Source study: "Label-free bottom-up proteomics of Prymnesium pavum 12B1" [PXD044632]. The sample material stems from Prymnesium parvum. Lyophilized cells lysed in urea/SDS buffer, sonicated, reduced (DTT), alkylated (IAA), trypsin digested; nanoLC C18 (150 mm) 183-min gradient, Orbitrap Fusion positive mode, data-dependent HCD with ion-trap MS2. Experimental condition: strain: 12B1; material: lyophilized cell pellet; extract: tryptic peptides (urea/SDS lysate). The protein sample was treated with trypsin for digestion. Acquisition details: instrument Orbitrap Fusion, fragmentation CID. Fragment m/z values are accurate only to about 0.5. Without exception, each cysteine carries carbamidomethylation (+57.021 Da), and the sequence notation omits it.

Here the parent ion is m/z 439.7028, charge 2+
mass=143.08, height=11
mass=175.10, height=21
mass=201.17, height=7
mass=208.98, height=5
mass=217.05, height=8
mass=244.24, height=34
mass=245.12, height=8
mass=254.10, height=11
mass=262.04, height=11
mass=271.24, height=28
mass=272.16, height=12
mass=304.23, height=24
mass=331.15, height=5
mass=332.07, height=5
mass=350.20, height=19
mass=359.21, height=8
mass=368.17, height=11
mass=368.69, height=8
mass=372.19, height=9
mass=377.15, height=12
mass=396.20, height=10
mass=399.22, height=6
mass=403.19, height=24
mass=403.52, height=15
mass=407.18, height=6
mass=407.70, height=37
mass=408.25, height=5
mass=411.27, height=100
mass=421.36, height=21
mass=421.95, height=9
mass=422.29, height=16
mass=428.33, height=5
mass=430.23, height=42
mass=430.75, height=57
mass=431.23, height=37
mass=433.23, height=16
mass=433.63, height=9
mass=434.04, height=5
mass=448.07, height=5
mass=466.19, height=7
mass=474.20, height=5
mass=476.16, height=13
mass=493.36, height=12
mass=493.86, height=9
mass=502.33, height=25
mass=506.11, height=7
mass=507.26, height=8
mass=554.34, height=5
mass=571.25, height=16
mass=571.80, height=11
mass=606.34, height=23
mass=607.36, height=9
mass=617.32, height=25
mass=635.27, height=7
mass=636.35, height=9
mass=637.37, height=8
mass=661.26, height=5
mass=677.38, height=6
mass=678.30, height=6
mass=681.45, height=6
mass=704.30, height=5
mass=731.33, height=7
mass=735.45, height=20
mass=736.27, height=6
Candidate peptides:
- M[+15.9949]NDVVER, probability 99%
Molecular formula: C34H59N11O14S | Precursor mass error: -6.0 ppm | Explained intensity: 25% | Bonds covered: 6 of 6 | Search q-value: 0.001 | Protein: Uncharacterized protein (AB1Y20_022036, A0AB34JER3) | Order taken from the database: none
Fragment assignments: {"y1": 175.10, "b2": 262.04, "y2": 304.23, "b3-H2O": 359.21, "b3": 377.15, "y3": 403.19, "precursor-H2O^2": 430.75, "b4": 476.16, "y4": 502.33, "y5": 617.32, "b6": 704.30, "y6": 731.33}